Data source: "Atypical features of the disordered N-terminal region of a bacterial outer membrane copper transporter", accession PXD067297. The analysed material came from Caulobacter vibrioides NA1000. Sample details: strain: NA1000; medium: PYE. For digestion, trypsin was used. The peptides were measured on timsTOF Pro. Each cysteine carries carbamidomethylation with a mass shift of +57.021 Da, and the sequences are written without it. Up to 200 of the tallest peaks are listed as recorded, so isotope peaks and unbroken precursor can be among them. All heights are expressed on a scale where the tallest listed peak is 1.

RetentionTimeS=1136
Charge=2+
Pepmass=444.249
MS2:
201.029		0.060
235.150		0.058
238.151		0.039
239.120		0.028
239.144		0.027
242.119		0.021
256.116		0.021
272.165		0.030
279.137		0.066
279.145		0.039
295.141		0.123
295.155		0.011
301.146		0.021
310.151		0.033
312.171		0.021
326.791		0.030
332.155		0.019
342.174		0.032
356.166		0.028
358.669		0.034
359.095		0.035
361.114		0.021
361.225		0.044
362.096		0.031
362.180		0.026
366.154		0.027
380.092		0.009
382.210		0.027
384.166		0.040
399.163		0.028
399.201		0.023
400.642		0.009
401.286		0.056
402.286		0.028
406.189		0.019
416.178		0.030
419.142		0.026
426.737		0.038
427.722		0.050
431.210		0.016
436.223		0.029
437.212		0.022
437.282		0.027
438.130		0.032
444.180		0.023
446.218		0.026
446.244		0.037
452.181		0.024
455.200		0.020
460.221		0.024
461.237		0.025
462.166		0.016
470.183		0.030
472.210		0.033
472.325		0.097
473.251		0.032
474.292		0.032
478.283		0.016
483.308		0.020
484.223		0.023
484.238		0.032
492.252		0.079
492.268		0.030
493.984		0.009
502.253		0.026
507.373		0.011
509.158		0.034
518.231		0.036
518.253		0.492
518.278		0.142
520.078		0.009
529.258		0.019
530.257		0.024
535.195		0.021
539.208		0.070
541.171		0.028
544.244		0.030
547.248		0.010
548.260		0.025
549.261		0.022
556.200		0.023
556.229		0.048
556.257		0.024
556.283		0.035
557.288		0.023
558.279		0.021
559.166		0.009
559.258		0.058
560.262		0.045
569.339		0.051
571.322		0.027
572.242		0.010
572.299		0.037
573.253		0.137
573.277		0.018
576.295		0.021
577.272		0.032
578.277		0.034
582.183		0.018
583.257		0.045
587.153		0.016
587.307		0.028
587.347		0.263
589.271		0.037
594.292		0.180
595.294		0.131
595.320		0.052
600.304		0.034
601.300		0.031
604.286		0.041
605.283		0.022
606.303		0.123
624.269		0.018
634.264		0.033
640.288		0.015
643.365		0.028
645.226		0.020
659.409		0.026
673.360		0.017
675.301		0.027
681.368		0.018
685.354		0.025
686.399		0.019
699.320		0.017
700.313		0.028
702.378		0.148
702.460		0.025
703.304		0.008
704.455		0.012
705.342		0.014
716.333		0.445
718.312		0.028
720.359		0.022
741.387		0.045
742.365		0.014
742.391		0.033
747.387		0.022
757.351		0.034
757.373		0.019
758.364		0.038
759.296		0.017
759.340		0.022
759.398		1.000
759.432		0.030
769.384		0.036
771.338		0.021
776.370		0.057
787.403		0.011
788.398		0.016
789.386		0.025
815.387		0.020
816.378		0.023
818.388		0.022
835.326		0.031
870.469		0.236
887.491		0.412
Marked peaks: 401.29 (y3 +LLR) | 472.33 (y4 +A) | 587.35 (y5 +D) | 702.38 (y6 +D) | 759.40 (y7 +G) | 301.15 (b3 +KGD) | 416.18 (b4 +D) | 600.30 (b6 +AL) | 569.34 (y5-H2O) | 685.35 (y6-NH3) | 741.39 (y7-H2O) | 742.37 (y7-NH3) | 470.18 (b5-NH3) | 572.30 (a6) | 887.49 (prec) | 402.29 (y3+i) | 742.39 (y7-H2O+i)
Peptide call: KGDDALLR [secure]
Mods: none
Elemental formula: C37H66N12O13
Calculated monoisotopic mass: 886.4872 Da
Explained intensity: 29%
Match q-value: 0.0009
From protein: UDP-2,3-diacylglucosamine pyrophosphatase LpxI (lpxI, Q9A716)
Location: 102-109
Measured neutral mass: 886.483 Da